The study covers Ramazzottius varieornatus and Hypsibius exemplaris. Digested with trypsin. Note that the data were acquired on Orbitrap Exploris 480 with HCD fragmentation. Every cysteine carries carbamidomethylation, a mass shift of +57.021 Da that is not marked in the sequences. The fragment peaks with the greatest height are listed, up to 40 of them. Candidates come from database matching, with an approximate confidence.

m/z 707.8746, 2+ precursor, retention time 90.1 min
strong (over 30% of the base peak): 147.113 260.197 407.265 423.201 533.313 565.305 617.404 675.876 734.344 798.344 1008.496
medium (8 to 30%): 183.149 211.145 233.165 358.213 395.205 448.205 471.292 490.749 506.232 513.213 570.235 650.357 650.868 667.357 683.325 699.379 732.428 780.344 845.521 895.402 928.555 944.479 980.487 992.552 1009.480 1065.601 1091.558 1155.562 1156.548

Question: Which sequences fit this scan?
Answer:
1) DGLHM(ox)IDPIFLK - 99%

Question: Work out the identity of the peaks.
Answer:
  147.113 y1
  260.197 y2
  407.265 y3
  617.404 y5
  732.428 y6
  845.521 y7
  992.552 y8
  565.305 y9²⁺
  650.357 y11²⁺
  423.201 b4
  570.235 b5
  683.325 b6
  798.344 b7
  895.402 b8
  448.205 b8²⁺
  1008.496 b9
  1155.562 b10
  928.555 y8-CH4SO
  533.313 y9-CH4SO²⁺
  780.344 b7-H2O
  1091.558 b10-CH4SO
  395.205 a4
  980.487 a9
  675.876 p-CH4SO²⁺
  183.149 int(PI-CO)
  211.145 int(PI)
  358.213 int(PIF)
  513.213 int(HM(ox)ID)

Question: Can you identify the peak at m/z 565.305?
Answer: The ion y9²⁺ accounts for m/z 565.305: the last 9 residues (HMIDPIFLK), charge 2+.